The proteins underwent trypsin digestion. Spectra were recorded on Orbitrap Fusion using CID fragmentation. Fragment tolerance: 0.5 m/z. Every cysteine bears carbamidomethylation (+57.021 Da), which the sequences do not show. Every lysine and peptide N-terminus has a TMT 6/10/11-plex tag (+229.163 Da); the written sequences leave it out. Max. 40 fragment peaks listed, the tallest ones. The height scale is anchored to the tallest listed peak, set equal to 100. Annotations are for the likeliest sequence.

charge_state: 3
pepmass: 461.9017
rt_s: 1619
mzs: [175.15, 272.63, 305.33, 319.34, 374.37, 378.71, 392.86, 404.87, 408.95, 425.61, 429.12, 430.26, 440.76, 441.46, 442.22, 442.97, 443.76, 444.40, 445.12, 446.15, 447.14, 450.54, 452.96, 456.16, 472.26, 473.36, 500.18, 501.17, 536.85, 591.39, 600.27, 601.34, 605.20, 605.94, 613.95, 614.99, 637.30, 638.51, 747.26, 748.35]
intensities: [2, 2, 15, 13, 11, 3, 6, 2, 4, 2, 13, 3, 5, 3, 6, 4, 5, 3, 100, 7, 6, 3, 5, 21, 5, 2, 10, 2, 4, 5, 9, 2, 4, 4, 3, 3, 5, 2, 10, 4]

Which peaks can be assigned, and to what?
y_1 +R at 175.15, y_4 +QCH at 600.27, y_5 +F at 747.26, y_5++ at 374.37, b_2 +AQ at 429.12, b_3 +A at 500.18, b_4 +H at 637.30, b_5++ +F at 392.86, b_7++ +QC at 536.85, b_8++ +H at 605.20, b_4++ or y_7+++ at 319.34, prec-H2O+++ at 456.16, b_2 13C at 430.26, b_3 13C at 501.17, y_4 13C at 601.34, y_5 13C at 748.35

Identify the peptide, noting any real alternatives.
1. AQAHFQCHR	near certain

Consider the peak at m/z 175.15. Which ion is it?
For m/z 175.15, the assignment is y_1: the last residue (R), charge 1+.

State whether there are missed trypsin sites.
Zero.